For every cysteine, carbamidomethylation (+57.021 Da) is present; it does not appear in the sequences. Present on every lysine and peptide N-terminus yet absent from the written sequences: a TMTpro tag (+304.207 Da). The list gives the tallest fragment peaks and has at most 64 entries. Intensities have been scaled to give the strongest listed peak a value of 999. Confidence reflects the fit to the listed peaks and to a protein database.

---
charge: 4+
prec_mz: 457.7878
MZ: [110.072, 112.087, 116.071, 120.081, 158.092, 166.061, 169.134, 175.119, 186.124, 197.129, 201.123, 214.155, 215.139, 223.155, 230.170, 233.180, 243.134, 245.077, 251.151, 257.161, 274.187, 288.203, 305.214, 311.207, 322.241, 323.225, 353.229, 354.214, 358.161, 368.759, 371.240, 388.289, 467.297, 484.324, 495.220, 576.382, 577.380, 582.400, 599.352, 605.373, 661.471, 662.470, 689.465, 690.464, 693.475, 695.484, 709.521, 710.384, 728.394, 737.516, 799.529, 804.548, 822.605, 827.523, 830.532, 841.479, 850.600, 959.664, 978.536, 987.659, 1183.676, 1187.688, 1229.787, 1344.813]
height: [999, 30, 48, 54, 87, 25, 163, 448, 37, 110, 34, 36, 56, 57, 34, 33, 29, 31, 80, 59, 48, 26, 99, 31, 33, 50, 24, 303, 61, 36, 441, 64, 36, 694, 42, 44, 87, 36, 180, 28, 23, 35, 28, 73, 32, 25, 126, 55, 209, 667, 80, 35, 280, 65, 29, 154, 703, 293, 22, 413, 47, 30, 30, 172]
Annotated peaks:
110.07  immonium H
112.09  immonium R-NH3
158.09  y1-NH3
169.13  internal PV-CO
175.12  y1
186.12  y3 2+
197.13  internal PV
215.14  internal LE-CO
223.16  internal IH-CO
243.13  internal LE
245.08  internal ED
251.15  internal IH
257.16  y2-NH3
274.19  y2
305.21  cleaved tag
353.23  y3-H2O
354.21  y3-NH3
358.16  internal LED
371.24  y3
467.30  y4-NH3
484.32  y4
495.22  internal HLED
599.35  y5
709.52  a1
710.38  y6-H2O
728.39  y6
737.52  b1
822.61  a2
841.48  y7
850.60  b2
959.66  a3
978.54  y8
987.66  b3
1229.79  b5
1344.81  b6
Top candidate: KIHLEDIPVR, probability 99%
Modified residues: only the fixed ones; Precursor error: -0.4 ppm; Share of listed intensity explained: 86%; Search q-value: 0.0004; Neutral mass: 1827.122 Da; Order taken from the database: none

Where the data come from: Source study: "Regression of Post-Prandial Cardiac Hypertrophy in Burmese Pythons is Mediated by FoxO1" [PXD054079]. In terms of species, the sample is from Python bivittatus. Sample conditions: material: heart ventricle tissue; mixed: pooled feeding timepoints (TMT multiplex). Digestion: trypsin. The instrument used was Q Exactive HF-X. Processing: isotope clusters collapsed and converted to charge 1; other peaks left as measured.